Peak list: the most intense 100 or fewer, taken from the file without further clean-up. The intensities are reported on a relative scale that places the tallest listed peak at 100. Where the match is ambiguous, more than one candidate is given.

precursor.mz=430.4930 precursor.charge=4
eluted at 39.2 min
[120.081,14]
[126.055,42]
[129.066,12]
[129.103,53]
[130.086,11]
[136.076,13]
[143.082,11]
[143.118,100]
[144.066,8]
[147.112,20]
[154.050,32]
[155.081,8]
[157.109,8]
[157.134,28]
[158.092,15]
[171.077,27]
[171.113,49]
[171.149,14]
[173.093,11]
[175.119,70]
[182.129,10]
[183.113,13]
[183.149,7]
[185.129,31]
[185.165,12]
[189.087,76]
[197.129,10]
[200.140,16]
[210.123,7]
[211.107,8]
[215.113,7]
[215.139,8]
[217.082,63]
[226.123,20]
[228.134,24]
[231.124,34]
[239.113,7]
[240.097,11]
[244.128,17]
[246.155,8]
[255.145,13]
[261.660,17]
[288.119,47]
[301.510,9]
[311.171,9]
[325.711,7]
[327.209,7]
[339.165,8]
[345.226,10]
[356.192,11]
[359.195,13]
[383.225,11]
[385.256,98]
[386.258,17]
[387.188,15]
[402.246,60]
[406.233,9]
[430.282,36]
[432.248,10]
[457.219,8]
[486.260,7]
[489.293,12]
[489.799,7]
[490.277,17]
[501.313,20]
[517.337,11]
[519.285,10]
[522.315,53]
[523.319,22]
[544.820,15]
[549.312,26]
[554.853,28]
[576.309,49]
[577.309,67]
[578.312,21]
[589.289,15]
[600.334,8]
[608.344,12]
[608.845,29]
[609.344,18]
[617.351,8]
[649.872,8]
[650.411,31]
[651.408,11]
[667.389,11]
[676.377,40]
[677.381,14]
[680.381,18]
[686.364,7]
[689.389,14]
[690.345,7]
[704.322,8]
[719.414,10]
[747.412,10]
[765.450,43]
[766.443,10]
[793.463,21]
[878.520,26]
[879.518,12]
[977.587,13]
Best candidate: SEAVVQQVLDKHPIR (0.90)
Chemical formula: C75H127N23O23
Precursor mass error: -2.7 ppm
Bond coverage: 11 of 14
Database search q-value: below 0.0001
From protein: 3-hydroxybutyryl-CoA dehydrogenase (OGH68_06625, A0ABY6I5A2)
Position in protein: 169-183
Measured neutral mass: 1717.943 Da
Assignments: {"175.119": "y1", "385.256": "y3", "522.315": "y4", "261.660": "y4++", "650.411": "y5", "325.711": "y5++", "383.225": "y6++", "878.520": "y7", "977.587": "y8", "489.293": "y8++", "617.351": "y10++", "217.082": "b2", "288.119": "b3", "387.188": "b4", "486.260": "b5", "157.109": "y1-H2O", "158.092": "y1-NH3", "544.820": "y9-NH3++", "608.344": "y10-H2O++", "608.845": "y10-NH3++", "189.087": "a2", "359.195": "a4", "356.192": "int. VQQ", "386.258": "y3 isotope", "489.799": "y8++ isotope", "523.319": "y4 isotope", "609.344": "y10-NH3++ isotope", "651.408": "y5 isotope", "879.518": "y7 isotope"}

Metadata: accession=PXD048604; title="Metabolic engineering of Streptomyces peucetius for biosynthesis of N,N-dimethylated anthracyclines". Source organism: Streptomyces peucetius subsp. caesius. Biomass lysed in SDS buffer, chloroform-methanol precipitation, RapiGest, DTT/iodoacetamide, trypsin digestion, StageTip C18 desalting; nanoLC (HSS T3 C18) on Q Exactive HF, positive DDA, MaxQuant LFQ. The peptides come from proteins digested with trypsin. Note that the data were acquired on Q Exactive HF with HCD fragmentation.